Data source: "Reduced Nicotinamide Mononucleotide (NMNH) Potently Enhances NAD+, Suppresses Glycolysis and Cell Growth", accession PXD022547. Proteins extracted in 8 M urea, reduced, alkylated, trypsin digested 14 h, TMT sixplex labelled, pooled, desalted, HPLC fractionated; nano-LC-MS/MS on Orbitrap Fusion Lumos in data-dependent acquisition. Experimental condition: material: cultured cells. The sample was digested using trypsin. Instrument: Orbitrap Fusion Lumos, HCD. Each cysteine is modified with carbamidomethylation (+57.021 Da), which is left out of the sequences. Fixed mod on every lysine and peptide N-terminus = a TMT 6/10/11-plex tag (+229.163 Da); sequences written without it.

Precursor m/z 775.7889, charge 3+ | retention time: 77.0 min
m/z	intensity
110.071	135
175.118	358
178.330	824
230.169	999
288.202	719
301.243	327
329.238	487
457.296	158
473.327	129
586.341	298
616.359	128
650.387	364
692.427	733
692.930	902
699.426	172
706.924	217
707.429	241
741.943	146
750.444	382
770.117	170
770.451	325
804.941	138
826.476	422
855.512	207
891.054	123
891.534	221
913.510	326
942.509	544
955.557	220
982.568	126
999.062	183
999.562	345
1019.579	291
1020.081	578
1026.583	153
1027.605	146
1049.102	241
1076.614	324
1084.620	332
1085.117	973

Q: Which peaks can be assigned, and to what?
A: y1 +R (175.118), y2 +L (288.202), y7 (826.476), y8 +S (913.510), y9 +L (1026.583), y10 2+ +K (692.427), y15 2+ (999.062), b1 +V (329.238), b2 +Q (457.296), b3 +E (586.341), b4 +L (699.426), b6 +QD (942.509), b7 2+ +K (650.387), b8 2+ +L (706.924), b9 2+ +S (750.444), b11 2+ +PL (855.512), b14 2+ +AQE (1019.579), a1 (301.243), parent-NH3 3+ (770.117), tag ion (230.169), y10 2+ M+1 (692.930), b8 2+ M+1 (707.429), parent-NH3 3+ M+1 (770.451), y15 2+ M+1 (999.562), b14 2+ M+1 (1020.081)

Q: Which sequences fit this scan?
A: {"VQELQDKLSPLAQELR": "almost certain"}

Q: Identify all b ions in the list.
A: b1, b2, b3, b4, b6, b7, b8, b9, b11 and b14.

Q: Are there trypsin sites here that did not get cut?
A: 1: after K7.